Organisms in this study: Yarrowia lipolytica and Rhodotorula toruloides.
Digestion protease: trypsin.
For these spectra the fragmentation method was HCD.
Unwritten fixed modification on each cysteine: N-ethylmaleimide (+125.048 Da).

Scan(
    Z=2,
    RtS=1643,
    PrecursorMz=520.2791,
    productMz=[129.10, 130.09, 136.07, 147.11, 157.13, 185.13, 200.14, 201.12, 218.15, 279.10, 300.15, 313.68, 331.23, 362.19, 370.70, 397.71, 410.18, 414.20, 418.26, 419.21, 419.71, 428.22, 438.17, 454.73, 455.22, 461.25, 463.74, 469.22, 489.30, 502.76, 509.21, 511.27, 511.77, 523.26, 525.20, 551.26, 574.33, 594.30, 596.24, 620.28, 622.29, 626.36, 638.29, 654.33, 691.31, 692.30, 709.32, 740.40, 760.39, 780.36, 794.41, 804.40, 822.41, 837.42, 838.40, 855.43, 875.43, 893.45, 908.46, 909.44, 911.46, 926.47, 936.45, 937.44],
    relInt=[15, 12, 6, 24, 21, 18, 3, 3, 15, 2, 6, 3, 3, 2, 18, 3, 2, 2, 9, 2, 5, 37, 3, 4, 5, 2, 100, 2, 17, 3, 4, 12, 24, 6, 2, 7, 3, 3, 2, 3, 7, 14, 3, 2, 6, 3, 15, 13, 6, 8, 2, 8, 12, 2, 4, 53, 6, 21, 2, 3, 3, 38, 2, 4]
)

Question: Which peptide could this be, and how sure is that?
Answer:
#1 IADNHASLAK (confidence 0.99)

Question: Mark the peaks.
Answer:
- 147.11: y1
- 218.15: y2
- 331.23: y3
- 418.26: y4
- 489.30: y5
- 626.36: y6
- 313.68: y6²⁺
- 740.40: y7
- 370.70: y7²⁺
- 855.43: y8
- 428.22: y8²⁺
- 926.47: y9
- 463.74: y9²⁺
- 185.13: b2
- 300.15: b3
- 414.20: b4
- 551.26: b5
- 622.29: b6
- 709.32: b7
- 822.41: b8
- 893.45: b9
- 129.10: y1-H2O
- 130.09: y1-NH3
- 200.14: y2-H2O
- 201.12: y2-NH3
- 362.19: y7-NH3²⁺
- 837.42: y8-H2O
- 838.40: y8-NH3
- 419.21: y8-H2O²⁺
- 419.71: y8-NH3²⁺
- 908.46: y9-H2O
- 909.44: y9-NH3
- 454.73: y9-H2O²⁺
- 455.22: y9-NH3²⁺
- 691.31: b7-H2O
- 692.30: b7-NH3
- 804.40: b8-H2O
- 157.13: a2
- 523.26: a5
- 594.30: a6
- 794.41: a8
- 511.27: precursor-H2O²⁺
- 511.77: precursor-NH3²⁺
- 410.18: internal NHAS
- 438.17: internal ADNH

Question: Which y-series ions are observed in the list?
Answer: y1, y2, y3, y4, y5, y6, y7, y8 and y9.

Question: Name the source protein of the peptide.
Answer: PH domain containing protein (Rt10032_c25g6774, A0A511KQV2, Rhodotorula toruloides), residues 119 to 128; number of other genes with the same peptide: 3.